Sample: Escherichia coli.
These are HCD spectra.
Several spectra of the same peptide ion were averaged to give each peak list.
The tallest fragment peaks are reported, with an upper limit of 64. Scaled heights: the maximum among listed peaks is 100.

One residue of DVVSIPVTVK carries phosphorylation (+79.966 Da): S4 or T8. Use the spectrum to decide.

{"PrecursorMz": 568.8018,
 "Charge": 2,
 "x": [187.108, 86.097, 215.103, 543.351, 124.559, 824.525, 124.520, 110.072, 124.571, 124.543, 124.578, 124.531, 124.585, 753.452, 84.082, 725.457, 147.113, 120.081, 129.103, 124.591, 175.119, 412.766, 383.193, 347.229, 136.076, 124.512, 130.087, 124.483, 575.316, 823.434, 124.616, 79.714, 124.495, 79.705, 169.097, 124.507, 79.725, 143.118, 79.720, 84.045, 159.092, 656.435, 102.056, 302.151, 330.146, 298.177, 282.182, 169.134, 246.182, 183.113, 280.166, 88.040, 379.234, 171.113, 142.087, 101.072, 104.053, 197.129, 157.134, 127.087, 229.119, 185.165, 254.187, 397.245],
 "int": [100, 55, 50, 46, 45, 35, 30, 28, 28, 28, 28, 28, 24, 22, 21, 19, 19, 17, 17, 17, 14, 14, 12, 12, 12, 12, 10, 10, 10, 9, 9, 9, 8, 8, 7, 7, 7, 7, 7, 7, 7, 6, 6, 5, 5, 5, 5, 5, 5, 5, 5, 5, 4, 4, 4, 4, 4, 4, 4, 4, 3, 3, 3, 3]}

DVVS[Phospho]IPVTVK, with S4 as the site. Judged by y3 at 347.229, y5 at 543.351 and y6 at 656.435, the fit is to S4 and not to T8.

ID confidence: 0.99
Peak annotations:
187.11: a2
86.10: immonium L/I
215.10: b2
543.35: y5
824.53: y8-H3PO4
84.08: immonium K-NH3
725.46: y7-H3PO4
147.11: y1
129.10: y1-H2O
412.77: y8-H3PO4++
383.19: b4-H3PO4
347.23: y3
130.09: y1-NH3
823.43: y7
656.44: y6
298.18: int. PVT
169.13: int. PV-CO
246.18: y2
280.17: int. PVT-H2O
88.04: a1
197.13: int. PV
397.25: int. PVTV